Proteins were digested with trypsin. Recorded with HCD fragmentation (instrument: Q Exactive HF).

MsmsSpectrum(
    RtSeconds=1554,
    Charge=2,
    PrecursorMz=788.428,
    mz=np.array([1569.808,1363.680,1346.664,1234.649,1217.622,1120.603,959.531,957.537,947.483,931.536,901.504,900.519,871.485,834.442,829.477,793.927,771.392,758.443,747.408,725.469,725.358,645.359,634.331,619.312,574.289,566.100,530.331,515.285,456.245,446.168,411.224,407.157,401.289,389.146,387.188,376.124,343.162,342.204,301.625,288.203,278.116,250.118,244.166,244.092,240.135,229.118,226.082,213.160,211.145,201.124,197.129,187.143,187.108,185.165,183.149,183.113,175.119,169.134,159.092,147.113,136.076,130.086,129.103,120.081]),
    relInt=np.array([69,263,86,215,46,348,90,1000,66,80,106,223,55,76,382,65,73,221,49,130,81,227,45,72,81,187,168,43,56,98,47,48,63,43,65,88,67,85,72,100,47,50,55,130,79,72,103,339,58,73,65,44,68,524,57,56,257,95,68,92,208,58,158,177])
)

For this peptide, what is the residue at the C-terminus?
R, that is, arginine.

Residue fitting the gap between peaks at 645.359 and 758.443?
The gap comes to 113.084. The residue that fits is leucine or isoleucine (L/I), residue mass 113.084.

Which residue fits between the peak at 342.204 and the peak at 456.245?
Between the peaks lies a gap of 114.041, matching asparagine (N), for which the residue mass is 114.043.

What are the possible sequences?
LVENYGAALDEILR
How sure: very likely
Competing matches: none

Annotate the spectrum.
175.119,y1 +R
288.203,y2 +L
401.289,y3 +I
530.331,y4 +E
645.359,y5 +D
758.443,y6 +L
829.477,y7 +A
900.519,y8 +A
957.537,y9 +G
1120.603,y10 +Y
1234.649,y11 +N
1363.680,y12 +E
213.160,b2 +LV
342.204,b3 +E
456.245,b4 +N
619.312,b5 +Y
1217.622,y11-NH3
1346.664,y12-NH3
185.165,a2
201.124,int(VE-CO)
226.082,int(EN-H2O)
229.118,int(VE)
244.092,int(EN)
250.118,int(NY-CO)
278.116,int(NY)
343.162,int(VEN)
389.146,int(ENY-H2O)
407.157,int(ENY)
136.076,imm(Y)

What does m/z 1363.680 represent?
That's y12 at m/z 1363.680, in other words the last 12 residues (ENYGAALDEILR), charge 1+.

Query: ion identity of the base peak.
The signal at m/z 957.537 is annotated y9: the last 9 residues (GAALDEILR), charge 1+.

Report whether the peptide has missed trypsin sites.
None were missed.

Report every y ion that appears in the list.
y1, y2, y3, y4, y5, y6, y7, y8, y9, y10, y11 and y12.